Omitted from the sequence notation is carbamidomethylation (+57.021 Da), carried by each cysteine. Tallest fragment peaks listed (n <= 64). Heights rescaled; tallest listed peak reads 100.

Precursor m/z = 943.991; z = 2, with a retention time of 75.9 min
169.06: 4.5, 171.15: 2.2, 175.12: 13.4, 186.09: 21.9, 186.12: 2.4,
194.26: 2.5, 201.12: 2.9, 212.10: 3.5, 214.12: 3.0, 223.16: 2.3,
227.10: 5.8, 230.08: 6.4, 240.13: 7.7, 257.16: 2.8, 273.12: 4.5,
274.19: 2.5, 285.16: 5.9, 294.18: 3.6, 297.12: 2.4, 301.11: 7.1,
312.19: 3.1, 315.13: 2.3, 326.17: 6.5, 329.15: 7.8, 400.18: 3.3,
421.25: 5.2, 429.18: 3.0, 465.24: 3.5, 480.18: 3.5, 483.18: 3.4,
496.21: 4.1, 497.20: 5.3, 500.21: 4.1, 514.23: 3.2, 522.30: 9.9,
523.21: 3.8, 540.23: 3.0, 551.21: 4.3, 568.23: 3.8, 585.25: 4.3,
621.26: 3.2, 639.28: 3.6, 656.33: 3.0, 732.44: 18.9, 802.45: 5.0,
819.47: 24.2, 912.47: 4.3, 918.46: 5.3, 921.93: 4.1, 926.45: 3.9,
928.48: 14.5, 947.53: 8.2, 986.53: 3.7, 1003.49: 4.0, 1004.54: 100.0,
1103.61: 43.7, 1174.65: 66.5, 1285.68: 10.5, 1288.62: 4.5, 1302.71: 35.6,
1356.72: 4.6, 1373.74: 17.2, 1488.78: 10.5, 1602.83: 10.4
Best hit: ANVNDAQAVGQSPITFVR (prob. 0.99)
PTMs: none
Molecular formula: C81H131N25O27
Calculated monoisotopic mass: 1885.9646 Da
Explained intensity: 81%
Backbone bonds with an ion: 15 of 17
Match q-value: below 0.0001
Protein: alanine transaminase (g.17833, A0A1B6GNP5)
Precursor neutral mass: 1885.967 Da
Matched peaks: 169.06 is b2-NH3+, 175.12 is y1+, 186.09 is b2+, 186.12 is NV-CO internal, 214.12 is NV internal, 230.08 is ND internal, 257.16 is a3+, 273.12 is GQS internal, 274.19 is y2+, 285.16 is b3+, 294.18 is PIT-H2O internal, 301.11 is NDA internal, 312.19 is PIT internal, 329.15 is VND internal, 400.18 is VNDA internal, 421.25 is y3+, 496.21 is b5-H2O+, 497.20 is b5-NH3+, 514.23 is b5+, 522.30 is y4+, 568.23 is b6-NH3+, 585.25 is b6+, 732.44 is y6+, 802.45 is y7-NH3+, 819.47 is y7+, 947.53 is y8+, 986.53 is y9-H2O+, 1004.54 is y9+, 1103.61 is y10+, 1174.65 is y11+, 1285.68 is y12-NH3+, 1302.71 is y12+, 1356.72 is y13-NH3+, 1373.74 is y13+, 1488.78 is y14+, 1602.83 is y15+

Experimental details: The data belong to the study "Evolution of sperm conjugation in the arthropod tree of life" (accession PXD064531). Recorded for this sample: organism: Cuerna striata; material: spermatostyles (pooled from several males); extract: SDS-PAGE gel slice, in-gel tryptic digest; fraction: gel slice 2. Protease used: trypsin. Instrument of acquisition: Orbitrap Fusion Lumos.